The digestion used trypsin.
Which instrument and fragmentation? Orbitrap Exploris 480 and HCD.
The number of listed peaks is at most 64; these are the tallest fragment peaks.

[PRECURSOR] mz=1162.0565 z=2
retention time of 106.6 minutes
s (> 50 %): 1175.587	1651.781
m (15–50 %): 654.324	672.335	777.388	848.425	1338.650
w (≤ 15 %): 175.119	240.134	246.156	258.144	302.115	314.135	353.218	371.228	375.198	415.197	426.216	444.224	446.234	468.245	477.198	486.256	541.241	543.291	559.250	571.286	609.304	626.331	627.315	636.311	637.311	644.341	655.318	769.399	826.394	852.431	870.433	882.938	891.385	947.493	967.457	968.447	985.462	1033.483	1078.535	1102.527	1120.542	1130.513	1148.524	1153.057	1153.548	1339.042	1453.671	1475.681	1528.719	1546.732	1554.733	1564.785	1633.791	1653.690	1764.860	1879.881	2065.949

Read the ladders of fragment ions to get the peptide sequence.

The precursor ion at m/z 1162.0565 carries charge 2+, so its neutral mass is 2322.098 Da.

y series | from C-terminus | start H2O + H+ (19.018):
y1 175.119: +156.101 = R
y2 246.156: +71.037 = A
y3 375.198: +129.042 = E
y4 446.234: +71.036 = A
y5 609.304: +163.070 = Y
y7 777.388: +168.084 = perhaps A + P (order unknown)
y8 848.425: +71.037 = A
y9 947.493: +99.068 = V
y10 1078.535: +131.042 = M
y11 1175.587: +97.052 = P
y12 1338.650: +163.063 = Y
y13 1453.671: +115.021 = D
y14 1554.733: +101.062 = T
y15 1651.781: +97.048 = P
y16 1764.860: +113.079 = L/I
y17 1879.881: +115.021 = D
y18 2065.949: +186.068 = W
From the last y ion to the intact peptide (MH+): 257.16 = perhaps E + K, or R + T (order unknown)

Start at 1.007 (a proton) and follow the b series from the N-terminus:
b2 258.144: +257.137 = perhaps E + K, or R + T (order unknown)
b3 444.224: +186.080 = W
b4 559.250: +115.026 = D
b5 672.335: +113.085 = L/I
b7 870.433: +198.098 = perhaps P + T (order unknown)
b8 985.462: +115.029 = D
b9 1148.524: +163.062 = Y
b(n) 1475.681: +327.157 = unidentified residues
b(n) 1546.732: +71.051 = A

So far the sequence reads {257.137}WDLPTDYPMVA{168.084}YAEAR, with masses in place of the unread parts. L is written for L/I.

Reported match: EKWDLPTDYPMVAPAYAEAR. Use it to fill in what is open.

- EK: calculated 257.138, observed 257.137
- PA: calculated 168.090, observed 168.084
The whole peptide comes to 2322.099 Da, against 2322.098 measured.

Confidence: 99%
Fragment assignments:
mz,ion
1651.781,y15
1175.587,y11
672.335,b5
1338.650,y12
777.388,y7
848.425,y8
654.324,b5-18
985.462,b8
1148.524,b9
559.250,b4
1153.548,precursor-17^2+
240.134,b2-18
644.341,a5
444.224,b3
1764.860,y16
541.241,b4-18
1879.881,y17
246.156,y2
1130.513,b9-18
258.144,b2
1546.732,b13
1554.733,y14
415.197,WDL internal
1153.057,precursor-18^2+
302.115,WD internal
1475.681,b12
1453.671,y13
543.291,KWDL internal
947.493,y9
175.119,y1
826.394,y15^2+
967.457,b8-18
446.234,y4
1078.535,y10
882.938,y16^2+
609.304,y5
375.198,y3
1528.719,b13-18
477.198,PTDY internal
870.433,b7
852.431,b7-18
314.135,PTD internal
426.216,b3-18
1033.483,y18^2+
2065.949,y18